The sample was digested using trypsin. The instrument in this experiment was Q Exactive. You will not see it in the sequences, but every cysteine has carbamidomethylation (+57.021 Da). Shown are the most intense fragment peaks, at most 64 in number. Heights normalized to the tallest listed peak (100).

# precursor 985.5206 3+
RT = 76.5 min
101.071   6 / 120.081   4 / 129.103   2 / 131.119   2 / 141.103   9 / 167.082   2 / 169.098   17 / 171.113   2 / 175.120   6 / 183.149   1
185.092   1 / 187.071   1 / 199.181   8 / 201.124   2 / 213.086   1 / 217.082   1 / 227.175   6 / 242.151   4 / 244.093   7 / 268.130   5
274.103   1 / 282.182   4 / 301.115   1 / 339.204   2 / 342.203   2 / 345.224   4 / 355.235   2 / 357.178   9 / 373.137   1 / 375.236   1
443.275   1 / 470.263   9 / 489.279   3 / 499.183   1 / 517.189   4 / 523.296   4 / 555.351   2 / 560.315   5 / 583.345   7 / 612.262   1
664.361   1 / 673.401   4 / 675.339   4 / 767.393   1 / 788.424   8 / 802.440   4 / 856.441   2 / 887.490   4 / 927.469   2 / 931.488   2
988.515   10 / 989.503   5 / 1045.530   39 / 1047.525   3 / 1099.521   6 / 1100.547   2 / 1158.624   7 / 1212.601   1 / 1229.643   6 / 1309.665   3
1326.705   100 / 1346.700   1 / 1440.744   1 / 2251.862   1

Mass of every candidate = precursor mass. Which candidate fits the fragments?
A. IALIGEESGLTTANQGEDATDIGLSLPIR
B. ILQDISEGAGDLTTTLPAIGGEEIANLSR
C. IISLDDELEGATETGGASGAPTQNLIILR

Best fit: B
Counting the matched b and y ions gives 1 for A, 20 for B and 2 for C.

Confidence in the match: 0.99
Annotation: [(175.120, "y1"), (375.236, "y3"), (489.279, "y4"), (560.315, "y5"), (673.401, "y6"), (802.440, "y7"), (931.488, "y8"), (988.515, "y9"), (1045.530, "y10"), (1158.624, "y11"), (1229.643, "y12"), (1326.705, "y13"), (227.175, "b2"), (355.235, "b3"), (470.263, "b4"), (583.345, "b5"), (856.441, "b8"), (927.469, "b9"), (1099.521, "b11"), (1212.601, "b12"), (1309.665, "y13-NH3"), (199.181, "a2"), (555.351, "a5"), (141.103, "PA-CO internal"), (169.098, "PA internal"), (171.113, "IG internal"), (187.071, "EG internal"), (201.124, "IS internal"), (217.082, "SE internal"), (242.151, "LQ internal"), (244.093, "QD internal"), (274.103, "SEG internal"), (282.182, "LPA internal"), (301.115, "GAGD internal"), (339.204, "PAIG internal"), (357.178, "LQD internal"), (373.137, "GGEE internal"), (101.071, "Imm-Q")]